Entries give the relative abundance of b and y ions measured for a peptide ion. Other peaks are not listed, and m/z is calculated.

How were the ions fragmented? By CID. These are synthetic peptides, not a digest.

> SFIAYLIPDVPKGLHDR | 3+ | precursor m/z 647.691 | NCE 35
214.1060:1 y3++
235.1077:10 b2+
270.6481:1 y4++
299.1588:2 y5++
348.1918:13 b3+
363.2063:1 y6++
411.7327:5 y7++
419.2289:14 b4+
427.2048:1 y3+
461.2669:9 y8++
540.2889:3 y4+
567.3067:45 y10++
582.2922:12 b5+
597.3104:3 y5+
623.8488:64 y11++
680.3908:64 y12++
695.3763:13 b6+
701.3925:1 b13++
725.4053:2 y6+
757.9345:4 b14++
761.9225:83 y13++
797.4410:100 y14++
808.4603:9 b7+
822.4581:3 y7+
826.4639:2 b15++
853.9830:49 y15++
883.9774:2 b16++
905.5131:3 b8+
921.5265:1 y8+
927.5173:2 y16++
1020.5400:1 b9+
1036.5535:1 y9+
1119.6085:2 b10+
1133.6062:1 y10+
1246.6902:1 y11+
1359.7743:1 y12+
1514.8617:1 b14+

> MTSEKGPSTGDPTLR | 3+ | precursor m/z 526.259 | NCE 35
175.1190:1 y1+
195.1290:1 y3++
233.0954:14 b2+
243.6554:5 y4++
288.2030:1 y2+
289.1361:1 b5++
301.1689:1 y5++
320.1275:1 b3+
329.6796:1 y6++
366.1733:1 b7++
380.2034:2 y7++
389.2507:2 y3+
409.6893:1 b8++
423.7194:1 y8++
449.1701:2 b4+
460.2131:1 b9++
472.2458:2 y9++
486.3035:21 y4+
488.7238:3 b10++
500.7565:2 y10++
546.2373:11 b11++
564.8040:3 y11++
577.2650:1 b5+
594.7637:5 b12++
601.3304:3 y5+
629.3253:4 y12++
634.2865:1 b6+
645.2875:1 b13++
658.3519:16 y6+
672.8413:100 y13++
701.8296:3 b14++
723.3652:58 y14++
731.3392:1 b7+
759.3995:1 y7+
818.3713:1 b8+
846.4316:1 y8+
919.4189:1 b9+
943.4843:1 y9+
976.4404:1 b10+
1000.5058:1 y10+
1091.4674:1 b11+
1128.6007:1 y11+
1188.5201:1 b12+

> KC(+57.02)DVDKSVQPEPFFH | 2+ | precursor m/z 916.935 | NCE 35
289.1329:1 b2+
303.1452:9 y2+
404.1598:5 b3+
417.1947:1 b7++
450.2136:3 y3+
451.2138:1 y7++
503.2282:5 b4+
544.2640:1 y9++
547.2664:64 y4+
579.2846:1 b10++
608.3115:1 y10++
618.2552:46 b5+
643.8059:2 b11++
665.8250:1 y11++
676.3090:1 y5+
692.3323:1 b12++
715.3591:2 y12++
746.3502:23 b6+
765.8665:5 b13++
772.8726:3 y13++
773.3617:90 y6+
833.3822:4 b7+
839.4007:36 b14++
852.8879:34 y14++
901.4203:3 y7+
932.4506:30 b8+
1000.4887:11 y8+
1060.5092:100 b9+
1087.5208:35 y9+
1157.5619:4 b10+
1215.6157:42 y10+
1286.6045:59 b11+
1330.6426:14 y11+
1383.6573:2 b12+
1429.7111:10 y12+
1530.7257:12 b13+
1544.7380:7 y13+
1677.7941:20 b14+
1704.7687:1 y14+

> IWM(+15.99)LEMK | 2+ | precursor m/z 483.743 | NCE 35
147.1128:2 y1+
278.1533:18 y2+
300.1707:31 b2+
334.1613:1 y5++
407.1959:5 y3+
427.2010:21 y6++
447.2061:10 b3+
520.2800:20 y4+
560.2901:3 b4+
667.3154:100 y5+
689.3327:12 b5+
820.3732:6 b6+
853.3947:31 y6+

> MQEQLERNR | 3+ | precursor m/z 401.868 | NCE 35
175.1190:1 y1+
223.1351:1 y3++
260.1064:9 b2+
287.6564:1 y4++
289.1619:1 y2+
344.1985:1 y5++
389.1489:2 b3+
408.2278:4 y6++
445.2630:1 y3+
472.7491:100 y7++
515.2427:1 b8++
517.2075:1 b4+
536.7783:83 y8++
574.3056:1 y4+
630.2916:1 b5+
687.3896:1 y5+
759.3342:1 b6+
915.4353:1 b7+

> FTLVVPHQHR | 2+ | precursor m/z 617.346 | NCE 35
175.1190:1 y1+
249.1234:1 b2+
312.1779:3 y2+
337.6777:5 y5++
362.2074:5 b3+
387.2119:3 y6++
436.7461:5 y7++
440.2365:3 y3+
461.2758:18 b4+
493.2881:11 y8++
530.2903:1 b9++
543.8120:5 y9++
560.3442:10 b5+
577.2953:3 y4+
657.3970:1 b6+
674.3481:100 y5+
773.4165:29 y6+
794.4559:2 b7+
872.4849:8 y7+
922.5145:2 b8+
985.5690:3 y8+
1059.5735:3 b9+
1086.6167:1 y9+

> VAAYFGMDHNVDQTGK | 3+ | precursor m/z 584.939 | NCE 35
171.1128:9 b2+
204.1343:1 y2+
217.1239:1 y4++
242.1499:9 b3+
274.6374:1 y5++
305.1819:1 y3+
381.1931:1 y7++
405.2133:6 b4+
433.2405:4 y4+
449.7225:2 y8++
496.7184:2 b9++
507.2360:4 y9++
548.2675:7 y5+
552.2817:12 b5+
572.7562:10 y10++
601.2670:45 y11++
603.2740:1 b11++
609.3031:1 b6+
647.3359:1 y6+
660.7875:3 b12++
674.8011:100 y12++
724.8168:1 b13++
740.3436:1 b7+
756.3328:58 y13++
761.3788:3 y7+
775.3406:1 b14++
827.3699:94 y15++
855.3705:1 b8+
898.4377:1 y8+
1013.4647:1 y9+
1106.4724:1 b10+
1201.5266:1 y11+
1205.5408:1 b11+

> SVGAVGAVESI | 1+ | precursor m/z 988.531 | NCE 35
315.1663:1 b4+
348.1765:1 y3+
414.2347:5 b5+
447.2449:1 y4+
471.2562:3 b6+
518.2820:1 y5+
542.2933:28 b7+
575.3035:28 y6+
641.3617:41 b8+
674.3719:36 y7+
745.4091:5 y8+
770.4043:65 b9+
802.4305:41 y9+
857.4363:100 b10+
901.4989:2 y10+

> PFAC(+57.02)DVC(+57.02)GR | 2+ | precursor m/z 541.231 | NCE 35
175.1190:2 y1+
232.1404:3 y2+
245.1284:24 b2+
246.1234:1 y4++
303.6368:1 y5++
316.1656:12 b3+
383.6522:2 y6++
392.1711:12 y3+
476.1962:8 b4+
491.2395:24 y4+
492.7049:8 y8++
591.2231:16 b5+
606.2664:16 y5+
690.2916:4 b6+
766.2971:36 y6+
837.3342:100 y7+
850.3222:2 b7+
907.3437:1 b8+
984.4026:18 y8+

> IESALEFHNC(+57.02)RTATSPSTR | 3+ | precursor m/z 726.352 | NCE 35
243.1339:10 b2+
276.1666:1 y2+
330.1660:3 b3+
360.1878:1 y7++
363.1987:1 y3+
401.2031:10 b4+
410.7116:1 y8++
460.2514:5 y4+
464.2322:1 b8++
488.7621:2 y9++
514.2871:3 b5+
521.2536:2 b9++
547.2834:6 y5+
568.7775:22 y10++
601.2690:1 b10++
625.7990:27 y11++
643.3297:9 b6+
648.3311:10 y6+
679.3195:6 b11++
694.3284:73 y12++
719.3682:8 y7+
765.3619:8 b13++
767.8626:100 y13++
790.3981:4 b7+
815.8857:3 b14++
820.4159:8 y8+
832.3839:59 y14++
859.4017:3 b15++
927.4570:7 b8+
951.4442:13 b17++
976.5170:1 y9+
1041.5000:6 b9+
1136.5477:1 y10+
1201.5306:1 b10+

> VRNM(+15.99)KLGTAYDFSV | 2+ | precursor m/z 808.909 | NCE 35
256.1768:3 b2+
352.1867:3 y3+
370.2197:3 b3+
408.2314:1 b7++
458.7553:2 b8++
467.2137:2 y4+
494.2738:2 b9++
517.2551:7 b4+
550.7848:1 y10++
575.8055:10 b10++
624.3025:14 y11++
630.2770:5 y5+
633.3190:100 b11++
645.3501:15 b5+
681.3239:1 y12++
701.3141:3 y6+
706.8532:22 b12++
750.3692:28 b13++
758.4341:24 b6+
759.3745:27 y13++
802.3618:1 y7+
815.4556:3 b7+
859.3832:6 y8+
916.5033:7 b8+
972.4673:7 y9+
987.5404:18 b9+
1100.5623:3 y10+
1150.6038:9 b10+
1247.5977:2 y11+
1265.6307:7 b11+
1361.6406:3 y12+
1412.6991:1 b12+
1499.7311:1 b13+
1517.7417:1 y13+

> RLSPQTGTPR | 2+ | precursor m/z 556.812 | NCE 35
175.1190:14 y1+
266.1479:1 y5++
270.1924:7 b2+
272.1717:20 y2+
291.6715:1 b5++
330.1772:2 y6++
342.1954:1 b6++
357.2245:16 b3+
370.7061:3 b7++
373.2194:4 y3+
378.7036:7 y7++
421.2299:2 b8++
422.2196:3 y8++
430.2408:10 y4+
454.2773:2 b4+
469.7563:2 b9++
478.7616:1 y9++
531.2885:14 y5+
582.3358:27 b5+
659.3471:5 y6+
683.3835:21 b6+
740.4050:18 b7+
756.3999:46 y7+
841.4526:100 b8+
843.4319:49 y8+
938.5054:15 b9+
956.5160:83 y9+